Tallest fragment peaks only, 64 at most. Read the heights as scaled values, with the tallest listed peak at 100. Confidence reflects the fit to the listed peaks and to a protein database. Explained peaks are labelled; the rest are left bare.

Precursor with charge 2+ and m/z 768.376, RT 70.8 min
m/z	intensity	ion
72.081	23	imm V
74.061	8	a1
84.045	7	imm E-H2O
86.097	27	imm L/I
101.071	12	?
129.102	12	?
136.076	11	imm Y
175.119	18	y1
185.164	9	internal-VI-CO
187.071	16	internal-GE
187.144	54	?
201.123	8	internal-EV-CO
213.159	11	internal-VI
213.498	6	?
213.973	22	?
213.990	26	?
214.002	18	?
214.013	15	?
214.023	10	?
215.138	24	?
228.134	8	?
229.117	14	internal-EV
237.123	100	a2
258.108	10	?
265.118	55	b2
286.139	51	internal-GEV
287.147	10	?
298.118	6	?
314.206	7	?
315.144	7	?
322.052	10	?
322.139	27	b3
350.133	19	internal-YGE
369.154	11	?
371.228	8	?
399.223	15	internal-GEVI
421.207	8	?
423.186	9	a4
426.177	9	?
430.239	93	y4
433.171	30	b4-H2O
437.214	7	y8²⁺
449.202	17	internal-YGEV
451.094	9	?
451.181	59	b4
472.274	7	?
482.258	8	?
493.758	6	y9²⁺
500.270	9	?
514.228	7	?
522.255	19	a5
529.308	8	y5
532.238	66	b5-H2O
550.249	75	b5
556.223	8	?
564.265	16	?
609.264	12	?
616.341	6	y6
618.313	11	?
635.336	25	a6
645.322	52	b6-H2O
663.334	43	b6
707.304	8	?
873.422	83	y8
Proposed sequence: TYGEVIPC[Carbamidomethyl]SVPGTR
Certainty: near certain, 99%
Other candidates: n/a
Molecular formula: C66H106N18O22S; Calculated mass: 1534.7450 Da; Matched intensity: 72%; Backbone bonds with an ion: 9 of 13; Protein: succinate-semialdehyde dehydrogenase [NAD(P)(+)] (CNAG_01027, J9VTS1); Species: Cryptococcus neoformans; Residues the ladder does not order: T1-Y2, P7-C8, P11-T13

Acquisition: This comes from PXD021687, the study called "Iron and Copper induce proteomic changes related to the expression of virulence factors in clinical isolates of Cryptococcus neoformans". The sample was obtained from Cryptococcus neoformans VNI. Sample details: strain: clinical isolate 2807 (VNI); material: cytoplasmic protein extract of yeast cells; medium: minimal medium. The protease used was trypsin. Tandem mass spectra were obtained on Q Exactive HF.